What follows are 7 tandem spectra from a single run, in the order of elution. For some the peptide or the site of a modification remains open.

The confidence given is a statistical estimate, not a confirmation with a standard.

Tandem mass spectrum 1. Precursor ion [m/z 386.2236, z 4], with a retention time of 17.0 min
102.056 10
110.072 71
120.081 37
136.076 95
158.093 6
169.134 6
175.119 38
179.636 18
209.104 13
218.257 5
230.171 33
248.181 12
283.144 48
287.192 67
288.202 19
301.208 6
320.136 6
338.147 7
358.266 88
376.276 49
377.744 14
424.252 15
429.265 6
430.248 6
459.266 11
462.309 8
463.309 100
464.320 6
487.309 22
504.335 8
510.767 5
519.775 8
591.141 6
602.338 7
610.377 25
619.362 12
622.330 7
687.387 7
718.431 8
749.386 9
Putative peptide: (+229.16)-GVTEAHVDQK(+229.16)
Chance of being right: 99%
Error: +2.5 ppm
Share of listed intensity explained: 44%
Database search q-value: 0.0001
Annotated peaks: 102.056 = imm. E; 110.072 = imm. H; 230.171 = whole tag; 287.192 = b1; 320.136 = int. EAH-H2O; 338.147 = int. EAH; 358.266 = a2; 376.276 = y1; 487.309 = b3; 504.335 = y2; 510.767 = b8-H2O²⁺; 519.775 = b8²⁺; 602.338 = y3-NH3; 619.362 = y3; 687.387 = b5; 718.431 = y4

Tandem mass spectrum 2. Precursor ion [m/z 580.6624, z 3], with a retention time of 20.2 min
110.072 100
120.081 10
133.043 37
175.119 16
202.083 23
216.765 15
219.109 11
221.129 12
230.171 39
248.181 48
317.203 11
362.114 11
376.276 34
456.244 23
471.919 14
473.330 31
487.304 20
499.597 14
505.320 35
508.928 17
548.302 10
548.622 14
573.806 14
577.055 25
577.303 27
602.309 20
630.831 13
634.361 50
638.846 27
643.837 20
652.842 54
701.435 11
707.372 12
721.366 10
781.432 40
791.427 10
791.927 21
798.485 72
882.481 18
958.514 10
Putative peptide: (+229.16)-SPRPEDNIEPK(+229.16)
Chance of being right: 90%
Error: +2.0 ppm
Share of listed intensity explained: 16%
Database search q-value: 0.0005
Annotated peaks: 230.171 = whole tag; 317.203 = b1; 376.276 = y1; 456.244 = b6²⁺; 473.330 = y2; 577.303 = y8-NH3²⁺

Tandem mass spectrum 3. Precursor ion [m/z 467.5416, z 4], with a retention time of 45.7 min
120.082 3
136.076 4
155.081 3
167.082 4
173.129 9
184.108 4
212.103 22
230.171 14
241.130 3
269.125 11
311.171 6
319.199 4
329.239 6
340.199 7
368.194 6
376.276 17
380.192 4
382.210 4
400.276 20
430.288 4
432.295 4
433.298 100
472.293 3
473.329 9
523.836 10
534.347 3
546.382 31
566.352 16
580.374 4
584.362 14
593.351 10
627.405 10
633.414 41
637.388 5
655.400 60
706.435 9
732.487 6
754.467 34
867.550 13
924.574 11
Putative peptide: (+229.16)-VAPSAVLGPNVSIGK(+229.16)
Chance of being right: 99%
Error: +1.5 ppm
Share of listed intensity explained: 83%
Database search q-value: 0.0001
Annotated peaks: 155.081 = int. GP; 184.108 = int. PN-CO; 212.103 = int. PN; 230.171 = whole tag; 269.125 = int. GPN; 311.171 = int. PNV; 329.239 = b1; 368.194 = int. GPNV; 376.276 = y1; 382.210 = int. LGPN; 400.276 = b2; 433.298 = y2; 472.293 = y7²⁺; 546.382 = y3; 566.352 = b4-H2O; 584.362 = b4; 627.405 = a5; 633.414 = y4; 637.388 = b5-H2O; 655.400 = b5; 732.487 = y5; 754.467 = b6; 867.550 = b7; 924.574 = b8

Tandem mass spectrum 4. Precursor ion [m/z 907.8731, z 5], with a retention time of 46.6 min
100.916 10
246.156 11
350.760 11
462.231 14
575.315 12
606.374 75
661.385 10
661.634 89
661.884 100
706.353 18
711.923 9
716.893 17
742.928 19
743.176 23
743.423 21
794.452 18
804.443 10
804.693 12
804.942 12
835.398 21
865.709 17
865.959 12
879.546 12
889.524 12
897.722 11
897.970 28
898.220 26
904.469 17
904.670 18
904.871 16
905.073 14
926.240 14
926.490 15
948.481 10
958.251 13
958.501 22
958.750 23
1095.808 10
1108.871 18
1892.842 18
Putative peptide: (+229.16)-LK(+229.16)PGEIDPNPETK(+229.16)PARPDPIDMDEDELEMLSEAR
Chance of being right: 90%
Error: +2.5 ppm
Share of listed intensity explained: 34%
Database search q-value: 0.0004
Annotated peaks: 246.156 = y2; 350.760 = b2²⁺; 462.231 = y4; 575.315 = y5; 606.374 = b7²⁺; 706.353 = y6; 711.923 = b9²⁺; 835.398 = y7; 904.469 = p-NH3⁵⁺; 904.670 = p-NH3⁵⁺ isotope; 904.871 = p-NH3⁵⁺ 2nd isotope; 905.073 = p-NH3⁵⁺ 3rd isotope; 948.481 = y8; 1108.871 = y27³⁺; 1892.842 = y16

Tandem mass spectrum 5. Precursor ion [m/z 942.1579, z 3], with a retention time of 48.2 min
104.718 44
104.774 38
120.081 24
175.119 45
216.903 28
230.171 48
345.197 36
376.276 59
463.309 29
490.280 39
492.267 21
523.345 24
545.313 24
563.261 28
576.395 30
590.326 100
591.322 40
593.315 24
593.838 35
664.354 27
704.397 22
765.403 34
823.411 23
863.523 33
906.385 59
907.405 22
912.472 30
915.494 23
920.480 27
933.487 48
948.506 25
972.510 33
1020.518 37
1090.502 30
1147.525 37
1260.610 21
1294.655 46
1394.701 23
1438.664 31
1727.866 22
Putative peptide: (+229.16)-GM(+15.99)SISDLAGTLSTDDLNALIAHAHR
Chance of being right: 60%
Annotated peaks: 175.119 = y1; 230.171 = whole tag; 591.322 = y5; 664.354 = y12-H2O²⁺; 704.397 = y6; 1020.518 = b8; 1260.610 = y24-H2O²⁺

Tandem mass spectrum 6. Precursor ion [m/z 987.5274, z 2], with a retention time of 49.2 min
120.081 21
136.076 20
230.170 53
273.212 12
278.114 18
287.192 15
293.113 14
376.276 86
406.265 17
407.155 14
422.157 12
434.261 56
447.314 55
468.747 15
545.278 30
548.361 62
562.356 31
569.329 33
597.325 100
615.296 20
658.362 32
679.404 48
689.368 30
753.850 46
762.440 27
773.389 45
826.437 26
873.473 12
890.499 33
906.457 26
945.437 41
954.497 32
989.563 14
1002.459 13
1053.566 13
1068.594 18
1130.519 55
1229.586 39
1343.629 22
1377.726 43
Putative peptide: (+229.16)-GFYPPDIYTEWK(+229.16)
Chance of being right: 99%
Error: +3.1 ppm
Share of listed intensity explained: 42%
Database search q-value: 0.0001
Annotated peaks: 120.081 = imm. F; 136.076 = imm. Y; 230.170 = whole tag; 287.192 = b1; 376.276 = y1; 406.265 = a2; 434.261 = b2; 562.356 = y2; 569.329 = a3; 597.325 = b3; 689.368 = y9²⁺; 906.457 = b6; 1068.594 = y6; 1377.726 = y9

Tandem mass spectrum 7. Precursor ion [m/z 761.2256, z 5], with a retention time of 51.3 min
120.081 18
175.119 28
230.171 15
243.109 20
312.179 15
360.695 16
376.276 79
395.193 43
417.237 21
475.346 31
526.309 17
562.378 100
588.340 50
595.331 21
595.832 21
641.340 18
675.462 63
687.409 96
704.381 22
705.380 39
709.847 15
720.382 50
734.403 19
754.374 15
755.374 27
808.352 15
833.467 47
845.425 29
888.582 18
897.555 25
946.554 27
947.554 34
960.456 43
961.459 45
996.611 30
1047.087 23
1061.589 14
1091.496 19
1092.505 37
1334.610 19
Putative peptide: (+229.16)-MNIVPIVNTNDAVVPPAEPNSDLQGVNVISVK(+229.16)
Chance of being right: 90%
Error: +4.3 ppm
Share of listed intensity explained: 45%
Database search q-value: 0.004
Annotated peaks: 230.171 = whole tag; 376.276 = y1; 395.193 = int. PPAE; 475.346 = y2; 562.378 = y3; 588.340 = b3; 675.462 = y4; 687.409 = b4; 888.582 = y6; 897.555 = b6; 996.611 = b7; 1047.087 = y18²⁺

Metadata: This one is from Rattus norvegicus. Conditions of this sample: material: adenohypophysis; multiplexed conditions: negative control and GnRH (gonadorelin) treated. The peptides come from proteins digested with trypsin. Fragmentation by HCD; spectra measured on Q Exactive HF.